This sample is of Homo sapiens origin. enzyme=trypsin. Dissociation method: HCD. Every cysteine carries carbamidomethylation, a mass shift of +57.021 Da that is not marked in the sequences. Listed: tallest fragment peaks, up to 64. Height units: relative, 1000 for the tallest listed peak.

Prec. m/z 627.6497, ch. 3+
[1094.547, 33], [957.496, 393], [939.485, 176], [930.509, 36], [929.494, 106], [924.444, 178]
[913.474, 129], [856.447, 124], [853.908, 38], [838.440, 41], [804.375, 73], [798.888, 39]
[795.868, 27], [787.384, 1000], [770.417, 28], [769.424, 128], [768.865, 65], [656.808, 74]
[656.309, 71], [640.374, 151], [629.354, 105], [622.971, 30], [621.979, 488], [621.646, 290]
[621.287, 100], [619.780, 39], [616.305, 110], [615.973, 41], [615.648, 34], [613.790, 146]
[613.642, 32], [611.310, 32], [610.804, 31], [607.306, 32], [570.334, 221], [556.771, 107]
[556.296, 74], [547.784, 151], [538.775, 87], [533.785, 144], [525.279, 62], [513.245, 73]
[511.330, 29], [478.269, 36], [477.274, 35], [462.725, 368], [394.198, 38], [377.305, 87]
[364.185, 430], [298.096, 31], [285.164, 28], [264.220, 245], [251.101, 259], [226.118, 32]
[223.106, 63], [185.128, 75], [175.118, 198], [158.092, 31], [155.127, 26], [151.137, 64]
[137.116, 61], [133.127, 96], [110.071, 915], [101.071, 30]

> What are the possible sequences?
#1 QRIIEESTHCGPQAVR [secure, 98%]

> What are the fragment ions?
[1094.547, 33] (b9), [957.496, 393] (b8), [939.485, 176] (b8-H2O), [930.509, 36] (none), [929.494, 106] (none), [924.444, 178] (y8)
[913.474, 129] (none), [856.447, 124] (b7), [853.908, 38] (b15++), [838.440, 41] (b7-H2O), [804.375, 73] (b14++), [798.888, 39] (y14++)
[795.868, 27] (b14-NH3++), [787.384, 1000] (y7), [770.417, 28] (none), [769.424, 128] (b6), [768.865, 65] (b13++), [656.808, 74] (b11++ iso1)
[656.309, 71] (b11++), [640.374, 151] (b5), [629.354, 105] (none), [622.971, 30] (none), [621.979, 488] (p-NH3+++), [621.646, 290] (p-H2O+++)
[621.287, 100] (y11++), [619.780, 39] (none), [616.305, 110] (none), [615.973, 41] (none), [615.648, 34] (none), [613.790, 146] (none)
[613.642, 32] (none), [611.310, 32] (none), [610.804, 31] (none), [607.306, 32] (none), [570.334, 221] (y5), [556.771, 107] (y10++)
[556.296, 74] (none), [547.784, 151] (b9++), [538.775, 87] (b9-H2O++), [533.785, 144] (none), [525.279, 62] (none), [513.245, 73] (y9++)
[511.330, 29] (b4), [478.269, 36] (none), [477.274, 35] (none), [462.725, 368] (y8++), [394.198, 38] (y7++), [377.305, 87] (none)
[364.185, 430] (none), [298.096, 31] (HC internal), [285.164, 28] (b2), [264.220, 245] (none), [251.101, 259] (none), [226.118, 32] (PQ internal)
[223.106, 63] (none), [185.128, 75] (none), [175.118, 198] (y1), [158.092, 31] (y1-NH3), [155.127, 26] (none), [151.137, 64] (none)
[137.116, 61] (none), [133.127, 96] (none), [110.071, 915] (imm. H), [101.071, 30] (a1)

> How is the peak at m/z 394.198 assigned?
The identity of the m/z 394.198 peak is y7++: the last 7 residues (CGPQAVR), charge 2+.